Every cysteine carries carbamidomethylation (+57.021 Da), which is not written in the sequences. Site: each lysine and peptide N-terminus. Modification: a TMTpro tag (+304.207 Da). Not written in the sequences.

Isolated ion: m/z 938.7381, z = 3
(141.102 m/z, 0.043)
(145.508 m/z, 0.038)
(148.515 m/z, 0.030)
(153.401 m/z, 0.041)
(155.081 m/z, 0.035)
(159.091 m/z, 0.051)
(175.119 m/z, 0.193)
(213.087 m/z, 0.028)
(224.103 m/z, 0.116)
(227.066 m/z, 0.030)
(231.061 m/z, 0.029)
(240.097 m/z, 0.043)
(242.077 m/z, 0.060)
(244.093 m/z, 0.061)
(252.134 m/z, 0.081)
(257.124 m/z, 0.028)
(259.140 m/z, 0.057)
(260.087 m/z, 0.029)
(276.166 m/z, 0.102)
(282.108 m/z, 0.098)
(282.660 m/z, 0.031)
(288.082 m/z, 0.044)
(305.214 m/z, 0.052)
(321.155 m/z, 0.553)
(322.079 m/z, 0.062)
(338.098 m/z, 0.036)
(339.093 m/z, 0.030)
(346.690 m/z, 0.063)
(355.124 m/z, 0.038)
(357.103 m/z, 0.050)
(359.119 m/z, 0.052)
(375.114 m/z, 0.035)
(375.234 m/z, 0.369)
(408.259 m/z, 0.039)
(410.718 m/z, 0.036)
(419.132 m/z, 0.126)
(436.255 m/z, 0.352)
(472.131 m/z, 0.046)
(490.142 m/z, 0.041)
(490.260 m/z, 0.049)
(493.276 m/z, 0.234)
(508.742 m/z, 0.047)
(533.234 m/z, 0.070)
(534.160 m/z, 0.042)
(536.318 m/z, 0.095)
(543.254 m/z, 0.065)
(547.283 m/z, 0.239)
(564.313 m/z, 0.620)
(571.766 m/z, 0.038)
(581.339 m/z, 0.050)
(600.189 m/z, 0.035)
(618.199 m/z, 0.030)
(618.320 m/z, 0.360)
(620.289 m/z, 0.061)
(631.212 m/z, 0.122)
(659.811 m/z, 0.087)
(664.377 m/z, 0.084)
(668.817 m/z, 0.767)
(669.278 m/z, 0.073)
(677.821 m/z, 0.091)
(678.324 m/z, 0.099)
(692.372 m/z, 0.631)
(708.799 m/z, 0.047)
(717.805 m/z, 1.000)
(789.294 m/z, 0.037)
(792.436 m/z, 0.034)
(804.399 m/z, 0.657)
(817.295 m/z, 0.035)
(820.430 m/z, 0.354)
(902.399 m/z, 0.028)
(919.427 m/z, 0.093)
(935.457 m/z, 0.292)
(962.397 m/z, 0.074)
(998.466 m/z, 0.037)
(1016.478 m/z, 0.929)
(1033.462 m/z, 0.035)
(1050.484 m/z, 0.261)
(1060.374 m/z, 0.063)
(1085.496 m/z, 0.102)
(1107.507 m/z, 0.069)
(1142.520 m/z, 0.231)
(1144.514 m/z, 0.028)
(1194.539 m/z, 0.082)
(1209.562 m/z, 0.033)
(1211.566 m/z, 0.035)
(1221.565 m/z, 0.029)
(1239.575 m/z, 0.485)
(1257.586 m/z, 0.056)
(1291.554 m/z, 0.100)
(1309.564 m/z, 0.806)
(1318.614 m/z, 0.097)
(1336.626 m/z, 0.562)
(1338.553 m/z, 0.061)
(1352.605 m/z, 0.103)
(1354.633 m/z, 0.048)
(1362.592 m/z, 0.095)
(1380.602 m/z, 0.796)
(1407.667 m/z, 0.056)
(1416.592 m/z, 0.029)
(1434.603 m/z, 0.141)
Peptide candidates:
- MGAQQDDGSDAPPGS[Phospho]PDWAGDVTR, 0.99
Modified residues: phosphorylation on S15
Formula: C107[13C]7H174N31[15N]2O46PS
Intensity explained: 84%
Backbone bonds with an ion: 21 of 23
From protein: Rho guanine nucleotide exchange factor 17 (ARHGEF17, Q96PE2)
Taxon: Homo sapiens
Neutral mass: 2813.192 Da
Peaks accounted for:
* 155.08 = int. PG
* 159.09 = imm(W)
* 175.12 = y1
* 213.09 = int. PD
* 231.06 = int. DD
* 242.08 = int. DGS-18
* 244.09 = int. QD
* 252.13 = int. PPG
* 257.12 = int. QQ
* 259.14 = y2-17
* 260.09 = int. DGS
* 276.17 = y2
* 288.08 = int. DDG
* 305.21 = cleaved tag
* 322.08 = int. PGS[Phospho]
* 359.12 = int. QDD
* 375.11 = int. DDGS
* 375.23 = y3
* 408.26 = a1
* 419.13 = int. PPGS[Phospho]
* 436.26 = b1
* 490.26 = y4
* 493.28 = b2
* 508.74 = y9^2
* 534.16 = int. PGS[Phospho]PD
* 536.32 = a3
* 543.25 = y10-98^2
* 547.28 = y5
* 564.31 = b3
* 571.77 = y11-98^2
* 618.32 = y6
* 620.29 = y12-98^2
* 631.21 = int. PPGS[Phospho]PD
* 664.38 = a4
* 668.82 = y13-98^2
* 669.28 = y12^2
* 692.37 = b4
* 708.80 = y13-18^2
* 717.81 = y13^2
* 792.44 = a5
* 804.40 = y7
* 820.43 = b5
* 902.40 = y8-17
* 919.43 = y8
* 935.46 = b6
* 998.47 = y9-18
* 1016.48 = y9
* 1033.46 = b7-17
* 1050.48 = b7
* 1085.50 = y10-98
* 1107.51 = b8
* 1142.52 = y11-98
* 1194.54 = b9
* 1239.58 = y12-98
* 1291.55 = b10-18
* 1309.56 = b10
* 1336.63 = y13-98
* 1352.61 = a11
* 1362.59 = b11-18
* 1380.60 = b11
* 1407.67 = y14-98
* 1416.59 = y13-18
* 1434.60 = y13

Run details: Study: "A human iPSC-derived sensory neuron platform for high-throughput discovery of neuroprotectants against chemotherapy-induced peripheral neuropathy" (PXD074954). In terms of species, the sample is from Homo sapiens. The sample: run type: fraction series; extract: Fe-NTA phosphopeptide enrichment; fraction: 7. Proteins were digested with trypsin. The measurements used Orbitrap Ascend as the mass spectrometer and HCD for fragmentation.